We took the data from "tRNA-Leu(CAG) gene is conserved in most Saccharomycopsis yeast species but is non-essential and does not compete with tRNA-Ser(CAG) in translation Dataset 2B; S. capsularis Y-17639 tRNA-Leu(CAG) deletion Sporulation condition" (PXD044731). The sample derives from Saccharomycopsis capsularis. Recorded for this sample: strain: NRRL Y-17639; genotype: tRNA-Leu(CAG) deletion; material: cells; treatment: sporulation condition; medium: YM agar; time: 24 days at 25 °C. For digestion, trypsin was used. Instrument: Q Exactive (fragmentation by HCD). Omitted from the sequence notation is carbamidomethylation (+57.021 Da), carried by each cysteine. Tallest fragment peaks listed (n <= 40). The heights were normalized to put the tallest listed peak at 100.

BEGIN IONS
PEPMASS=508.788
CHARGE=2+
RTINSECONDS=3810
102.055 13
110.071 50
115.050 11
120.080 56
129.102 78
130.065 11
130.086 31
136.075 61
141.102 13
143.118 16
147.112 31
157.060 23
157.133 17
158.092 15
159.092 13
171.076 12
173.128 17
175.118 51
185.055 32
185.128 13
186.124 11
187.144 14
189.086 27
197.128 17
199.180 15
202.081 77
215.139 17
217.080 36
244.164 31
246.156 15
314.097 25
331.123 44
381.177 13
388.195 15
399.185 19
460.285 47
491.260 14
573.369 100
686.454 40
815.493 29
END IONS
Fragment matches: 175.118: y1 +R, 246.156: y2 +A, 460.285: y4 +TL, 573.369: y5 +I, 686.454: y6 +I, 815.493: y7 +Q[+0.9840], 202.081: b2 +SN, 331.123: b3 +Q[+0.9840], 158.092: y1-NH3, 185.055: b2-NH3, 314.097: b3-NH3, 157.133: internal LA-CO, 185.128: internal LA, 187.144: internal IT-CO, 197.128: internal IT-H2O, 215.139: internal IT
Match: SNQ[+0.9840]IITLAR (99%)
Formula: C43H77N13O15
Theoretical neutral mass: 1015.5662 Da
Bonds covered: 6 of 8
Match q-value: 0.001
From protein: Nicotinate-nucleotide pyrophosphorylase [carboxylating] (DASC09_021820, A0AAV5QJ84)
Protein positions: 127-135
Precursor neutral mass: 1015.561 Da
Order not shown by the fragments: S1-N2, T6-L7